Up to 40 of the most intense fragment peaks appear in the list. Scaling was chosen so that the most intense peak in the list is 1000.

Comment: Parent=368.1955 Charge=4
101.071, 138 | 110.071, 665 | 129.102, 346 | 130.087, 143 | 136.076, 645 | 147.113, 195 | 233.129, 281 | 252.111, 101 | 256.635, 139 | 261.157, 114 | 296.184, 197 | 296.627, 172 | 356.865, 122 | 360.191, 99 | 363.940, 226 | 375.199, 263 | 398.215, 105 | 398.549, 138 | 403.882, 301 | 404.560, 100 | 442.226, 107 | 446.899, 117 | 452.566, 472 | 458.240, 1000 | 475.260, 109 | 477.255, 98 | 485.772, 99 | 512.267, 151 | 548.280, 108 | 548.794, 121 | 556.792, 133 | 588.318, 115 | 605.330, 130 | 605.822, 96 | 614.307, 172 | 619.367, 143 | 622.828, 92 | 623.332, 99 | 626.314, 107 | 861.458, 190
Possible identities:
* PYLRSVQNHNNK [99%]
Modified residues: none
Theoretical neutral mass: 1468.7535 Da
Precursor error: -0.4 ppm
Bonds covered: 8 of 11
Protein: Clathrin heavy chain 1 (CLTC, Q00610)
Organism: Homo sapiens
Fragment assignments: {"y1": 147.113, "y2": 261.157, "y3": 375.199, "y4": 512.267, "y4^2": 256.635, "y5": 626.314, "y9^2": 548.794, "y10^2": 605.330, "y11^3": 458.240, "b9^2": 548.280, "b10^3": 403.882, "y1-18": 129.102, "y1-17": 130.087, "a2": 233.129, "p-17^4": 363.940, "int NH": 252.111, "imm. Q": 101.071, "imm. H": 110.071, "imm. Y": 136.076}

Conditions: The analysed material came from Homo sapiens. The protein sample was treated with trypsin for digestion. Peptides were fragmented with HCD.